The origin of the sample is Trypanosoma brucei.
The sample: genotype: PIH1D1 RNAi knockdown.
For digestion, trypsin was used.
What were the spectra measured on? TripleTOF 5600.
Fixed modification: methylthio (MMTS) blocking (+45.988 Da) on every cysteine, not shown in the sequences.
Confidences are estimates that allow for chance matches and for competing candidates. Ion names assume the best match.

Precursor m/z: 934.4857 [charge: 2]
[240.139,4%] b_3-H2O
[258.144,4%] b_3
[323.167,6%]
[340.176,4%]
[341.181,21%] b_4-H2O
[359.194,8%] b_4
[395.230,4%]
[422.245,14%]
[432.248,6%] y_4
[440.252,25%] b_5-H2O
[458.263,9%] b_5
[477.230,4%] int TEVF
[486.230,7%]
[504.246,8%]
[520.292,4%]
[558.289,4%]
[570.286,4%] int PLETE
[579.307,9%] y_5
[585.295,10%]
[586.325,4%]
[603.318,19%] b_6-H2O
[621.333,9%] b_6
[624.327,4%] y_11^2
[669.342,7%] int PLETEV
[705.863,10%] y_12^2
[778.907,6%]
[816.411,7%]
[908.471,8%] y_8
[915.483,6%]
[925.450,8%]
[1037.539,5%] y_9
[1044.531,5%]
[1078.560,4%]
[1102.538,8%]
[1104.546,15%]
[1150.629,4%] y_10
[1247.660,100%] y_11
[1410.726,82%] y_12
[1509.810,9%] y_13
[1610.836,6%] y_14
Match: GTVTVYPLETEVFVEGK [confident]
Modifications: none
Theoretical neutral mass: 1866.9615 Da
Intensity explained: 74%
Cleavages seen: 9 of 16
Protein match: Calpain-like cysteine peptidase, putative cysteine peptidase, Clan CA, family C2, putative (TB927.1.2110, Q4GZ10)
Species: Trypanosoma brucei
Measured neutral mass: 1866.957 Da